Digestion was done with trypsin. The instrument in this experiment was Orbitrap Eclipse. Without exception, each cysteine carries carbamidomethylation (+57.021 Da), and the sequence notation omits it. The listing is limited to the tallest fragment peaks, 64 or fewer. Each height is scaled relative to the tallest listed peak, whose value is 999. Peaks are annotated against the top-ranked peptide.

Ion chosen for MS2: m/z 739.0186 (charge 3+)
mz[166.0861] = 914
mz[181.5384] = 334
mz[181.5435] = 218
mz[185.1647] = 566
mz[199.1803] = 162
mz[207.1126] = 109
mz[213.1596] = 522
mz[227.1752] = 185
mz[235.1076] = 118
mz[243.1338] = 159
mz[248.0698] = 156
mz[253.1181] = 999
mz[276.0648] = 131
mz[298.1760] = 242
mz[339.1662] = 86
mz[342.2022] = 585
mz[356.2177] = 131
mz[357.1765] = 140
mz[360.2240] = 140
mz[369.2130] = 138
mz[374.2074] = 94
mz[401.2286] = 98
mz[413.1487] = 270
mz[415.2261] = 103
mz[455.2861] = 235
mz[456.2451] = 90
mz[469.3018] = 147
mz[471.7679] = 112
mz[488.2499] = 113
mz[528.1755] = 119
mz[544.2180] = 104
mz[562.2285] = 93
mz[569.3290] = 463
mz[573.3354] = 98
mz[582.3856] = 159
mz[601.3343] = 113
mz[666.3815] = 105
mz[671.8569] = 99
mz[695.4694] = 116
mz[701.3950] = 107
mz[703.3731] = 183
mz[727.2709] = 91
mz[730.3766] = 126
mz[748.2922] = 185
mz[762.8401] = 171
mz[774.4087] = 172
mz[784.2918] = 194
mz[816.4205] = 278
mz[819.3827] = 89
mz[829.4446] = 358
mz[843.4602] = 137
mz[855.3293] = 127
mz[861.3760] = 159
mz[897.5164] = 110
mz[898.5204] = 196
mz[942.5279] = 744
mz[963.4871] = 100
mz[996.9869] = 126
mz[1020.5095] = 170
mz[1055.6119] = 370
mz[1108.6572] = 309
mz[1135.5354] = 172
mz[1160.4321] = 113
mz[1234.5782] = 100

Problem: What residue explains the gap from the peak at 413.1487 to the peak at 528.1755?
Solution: The distance between the peaks is 115.0268, which fits the residue mass of aspartate (D), 115.0269.

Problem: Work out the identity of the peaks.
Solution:
m/z 166.0861: y1
m/z 185.1647: a2
m/z 199.1803: int. LL-CO
m/z 213.1596: b2
m/z 227.1752: int. LL
m/z 235.1076: y2-H2O
m/z 243.1338: int. IE
m/z 248.0698: int. CS
m/z 253.1181: y2
m/z 276.0648: int. DC
m/z 339.1662: int. EIN-H2O
m/z 342.2022: b3
m/z 356.2177: int. IEI
m/z 357.1765: int. EIN
m/z 374.2074: int. PYL
m/z 413.1487: y3
m/z 455.2861: b4
m/z 488.2499: int. INPY
m/z 528.1755: y4
m/z 569.3290: b5
m/z 666.3815: b6
m/z 727.2709: y7
m/z 784.2918: y8
m/z 829.4446: b7
m/z 855.3293: y9
m/z 942.5279: b8
m/z 1055.6119: b9
m/z 1160.4321: y12

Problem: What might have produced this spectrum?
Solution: VIEINPYLLGTM[+15.9949]AGGAADCSF (0.99)

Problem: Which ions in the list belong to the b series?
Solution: b2, b3, b4, b5, b6, b7, b8 and b9.

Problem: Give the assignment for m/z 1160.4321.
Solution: That peak, m/z 1160.4321, is y12: the last 12 residues (GTMAGGAADCSF), charge 1+.

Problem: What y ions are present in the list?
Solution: y1, y2, y3, y4, y7, y8, y9 and y12.

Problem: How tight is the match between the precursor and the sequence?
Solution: The mass error is +0.1 ppm, as the calculated m/z is 739.0185.